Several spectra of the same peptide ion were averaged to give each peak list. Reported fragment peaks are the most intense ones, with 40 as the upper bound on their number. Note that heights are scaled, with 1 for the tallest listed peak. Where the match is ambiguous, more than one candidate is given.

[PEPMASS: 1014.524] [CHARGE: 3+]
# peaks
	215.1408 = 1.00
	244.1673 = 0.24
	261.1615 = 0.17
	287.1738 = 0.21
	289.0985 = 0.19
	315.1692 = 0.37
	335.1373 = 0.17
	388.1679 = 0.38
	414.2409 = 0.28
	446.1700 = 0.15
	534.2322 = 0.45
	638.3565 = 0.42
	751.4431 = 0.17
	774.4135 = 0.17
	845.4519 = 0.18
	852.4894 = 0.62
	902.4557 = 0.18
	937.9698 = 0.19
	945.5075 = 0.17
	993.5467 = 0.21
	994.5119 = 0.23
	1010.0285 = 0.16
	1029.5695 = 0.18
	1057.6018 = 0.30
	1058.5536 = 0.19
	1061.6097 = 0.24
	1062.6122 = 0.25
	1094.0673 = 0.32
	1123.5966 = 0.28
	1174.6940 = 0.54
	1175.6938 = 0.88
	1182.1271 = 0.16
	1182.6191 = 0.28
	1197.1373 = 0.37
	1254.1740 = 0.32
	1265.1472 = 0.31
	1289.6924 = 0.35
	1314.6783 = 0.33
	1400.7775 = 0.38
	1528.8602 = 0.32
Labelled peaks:
774.4135 → y7
845.4519 → y8 +A
1029.5695 → y10 +AL
902.4557 → y17(2+)
937.9698 → y18(2+) +A
994.5119 → y19(2+) +L
1058.5536 → y20(2+) +Q
1094.0673 → y21(2+) +A
1265.1472 → y24(2+) +NDI
1314.6783 → y25(2+) +V
315.1692 → b4
414.2409 → b5 +V
287.1738 → a4
Matches: {"SGGLVVNDIAQLAGMSEQEIALAAEAAREK": "90%"}
Modifications: none
Monoisotopic mass: 3040.5499 Da
Backbone bonds with an ion: 11 of 29
Source protein: Dipeptidyl carboxypeptidase (dcp, P24171)
Position in protein: 182-211
Protein's organism: Escherichia coli
Order taken from the database: S1-L4, N7-I9, G14-I20, A21-L22, A24-K30

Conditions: organism=Escherichia coli. Fragmentation | HCD.